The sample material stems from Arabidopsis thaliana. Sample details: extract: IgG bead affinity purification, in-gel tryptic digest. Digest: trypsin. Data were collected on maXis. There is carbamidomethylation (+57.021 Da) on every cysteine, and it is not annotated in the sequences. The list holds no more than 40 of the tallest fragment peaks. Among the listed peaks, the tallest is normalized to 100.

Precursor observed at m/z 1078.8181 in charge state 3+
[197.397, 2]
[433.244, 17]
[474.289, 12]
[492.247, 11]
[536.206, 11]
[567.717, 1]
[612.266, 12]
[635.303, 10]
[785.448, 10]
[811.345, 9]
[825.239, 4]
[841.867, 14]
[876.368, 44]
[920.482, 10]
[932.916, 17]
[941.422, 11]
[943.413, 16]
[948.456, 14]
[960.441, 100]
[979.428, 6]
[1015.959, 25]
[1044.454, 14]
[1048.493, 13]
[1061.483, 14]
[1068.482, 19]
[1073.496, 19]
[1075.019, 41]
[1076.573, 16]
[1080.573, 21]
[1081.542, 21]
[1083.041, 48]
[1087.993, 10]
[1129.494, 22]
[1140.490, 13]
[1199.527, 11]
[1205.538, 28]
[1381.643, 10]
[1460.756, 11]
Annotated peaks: 960.441 [y9+] | 1205.538 [y12+] | 433.244 [y4+] | 943.413 [y9-NH3+] | 1061.483 [y10+] | 1044.454 [y10-NH3+] | 1140.490 [b10+] | 536.206 [b5+] | 635.303 [y6+]
Proposed sequence: MTSDTFQDTIGNEELSLFGSTPNNSDSAQK
Est. probability: 60%
Other candidates: nothing close
Measured neutral mass: 3233.432 Da